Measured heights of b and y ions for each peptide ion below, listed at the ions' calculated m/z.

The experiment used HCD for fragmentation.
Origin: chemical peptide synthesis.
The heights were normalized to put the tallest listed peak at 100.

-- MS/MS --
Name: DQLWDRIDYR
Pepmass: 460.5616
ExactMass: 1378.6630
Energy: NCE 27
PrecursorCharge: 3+
#质荷比, 相对强度, 归属
568.796, 100, y8(2+)
512.254, 73, y7(2+)
338.182, 56, y2
244.093, 35, b2
419.214, 22, y6(2+)
361.701, 9, y5(2+)
357.177, 3, b3
453.209, 3, y3
175.119, 2, y1
632.825, 2, y9(2+)
566.293, 1, y4

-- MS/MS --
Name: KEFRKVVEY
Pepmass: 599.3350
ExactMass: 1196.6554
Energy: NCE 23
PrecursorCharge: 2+
#质荷比, 相对强度, 归属
508.798, 100, b8(2+)
887.546, 25, b7
940.525, 17, y7
535.287, 16, y8(2+)
444.277, 15, b7(2+)
1069.568, 14, y8
788.478, 10, b6
311.124, 8, y2
182.081, 4, y1
410.192, 4, y3
470.766, 4, y7(2+)
258.145, 3, b2
1016.589, 3, b8

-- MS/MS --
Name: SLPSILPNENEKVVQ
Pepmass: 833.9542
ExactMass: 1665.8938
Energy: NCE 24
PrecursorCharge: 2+
#质荷比, 相对强度, 归属
733.896, 100, y13(2+)
1056.532, 54, y9
1169.616, 18, y10
147.076, 12, y1
611.376, 11, b6
246.145, 10, y2
298.176, 9, b3
498.292, 8, b5
1421.763, 6, b13
760.920, 5, b14(2+)
1520.832, 5, b14
711.385, 4, b13(2+)
1466.785, 4, y13
201.123, 3, b2
528.770, 3, y9(2+)
385.208, 2, b4
585.312, 2, y10(2+)
1282.700, 2, y11
1369.732, 2, y12
473.308, 1, y4
716.394, 1, y6
959.479, 1, y8

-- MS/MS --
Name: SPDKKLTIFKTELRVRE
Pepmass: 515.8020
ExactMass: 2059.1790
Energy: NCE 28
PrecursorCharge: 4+
#质荷比, 相对强度, 归属
515.800, 100, b9(2+)
589.338, 6, y9(2+)
336.711, 5, y5(2+)
626.039, 3, y15(3+)
148.060, 2, y1
587.696, 2, y14(3+)
645.880, 2, y10(2+)
694.893, 2, b12(2+)
442.266, 1, b8(2+)
451.756, 1, y7(2+)
696.404, 1, y11(2+)

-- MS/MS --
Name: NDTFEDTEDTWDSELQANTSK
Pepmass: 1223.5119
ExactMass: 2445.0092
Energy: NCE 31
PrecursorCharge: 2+
#质荷比, 相对强度, 归属
520.273, 100, y5
648.331, 68, y6
230.077, 57, b2
449.235, 53, y4
331.125, 52, b3
761.415, 51, y7
1092.517, 50, y10
977.490, 42, y9
1278.596, 32, y11
234.145, 31, y2
335.193, 31, y3
607.236, 29, b5
890.458, 20, y8
1494.671, 19, y13
478.193, 16, b4
722.263, 7, b6
823.310, 7, b7
1379.644, 7, y12